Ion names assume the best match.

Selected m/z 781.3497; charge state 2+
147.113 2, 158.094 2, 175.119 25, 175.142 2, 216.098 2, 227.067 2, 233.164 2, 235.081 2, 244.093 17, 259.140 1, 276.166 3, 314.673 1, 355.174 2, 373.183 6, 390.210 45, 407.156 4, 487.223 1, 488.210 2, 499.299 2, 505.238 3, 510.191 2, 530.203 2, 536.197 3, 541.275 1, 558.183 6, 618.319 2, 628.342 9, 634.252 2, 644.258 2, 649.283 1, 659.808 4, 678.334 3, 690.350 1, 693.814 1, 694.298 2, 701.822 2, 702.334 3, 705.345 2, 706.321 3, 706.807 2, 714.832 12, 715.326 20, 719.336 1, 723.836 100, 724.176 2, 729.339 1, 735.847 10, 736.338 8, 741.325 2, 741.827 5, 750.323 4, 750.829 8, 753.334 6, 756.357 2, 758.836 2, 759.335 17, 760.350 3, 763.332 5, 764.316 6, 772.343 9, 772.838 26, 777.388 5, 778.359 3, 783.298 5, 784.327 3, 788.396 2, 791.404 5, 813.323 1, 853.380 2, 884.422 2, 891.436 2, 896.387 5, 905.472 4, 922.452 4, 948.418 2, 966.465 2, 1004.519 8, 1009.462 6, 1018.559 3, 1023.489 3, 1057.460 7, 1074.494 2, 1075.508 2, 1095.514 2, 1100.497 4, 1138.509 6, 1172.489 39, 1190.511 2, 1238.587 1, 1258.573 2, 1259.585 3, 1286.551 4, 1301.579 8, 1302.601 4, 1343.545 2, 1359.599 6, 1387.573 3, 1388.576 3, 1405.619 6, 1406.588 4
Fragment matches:
| m/z | ion |
|---|---|
| 175.119 | y1 +R |
| 276.166 | y2 +T |
| 390.210 | y3 +N |
| 505.238 | y4 +D |
| 618.319 | y5 +L |
| 891.436 | y7 +LC[+57.0215] |
| 1004.519 | y8 +L |
| 659.808 | y10^2+ +YE[+21.9819] |
| 723.836 | y11^2+ +Q |
| 244.093 | b2 +DQ |
| 407.156 | b3 +Y |
| 558.183 | b4 +E[+21.9819] |
| 1057.460 | b8 |
| 1172.489 | b9 +D |
| 1387.573 | b11 +NT |
| 158.094 | y1-NH3 |
| 259.140 | y2-NH3 |
| 373.183 | y3-NH3 |
| 487.223 | y4-H2O |
| 488.210 | y4-NH3 |
| 1138.509 | y9-NH3 |
| 1301.579 | y10-NH3 |
| 714.832 | y11-H2O^2+ |
| 715.326 | y11-NH3^2+ |
| 227.067 | b2-NH3 |
| 216.098 | a2 |
| 772.343 | precursor-H2O^2+ |
| 772.838 | precursor-NH3^2+ |
| 1388.576 | b11 iso1 |
Call: DQYELLC[+57.0215]LDNTR plus a sodium ion in place of a proton (+21.982 Da), site not determined
Match confidence: fairly high, 90%
Observed mass: 1560.685 Da

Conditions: Organism(s): Mus musculus. Sample details: genotype: wild type; material: platelet releasate; treatment: thrombin 0.5 U/ml; time: 5 min; sex: male. Digestion of the proteins employed trypsin. Fragmentation was carried out by HCD, with Q Exactive HF as the instrument.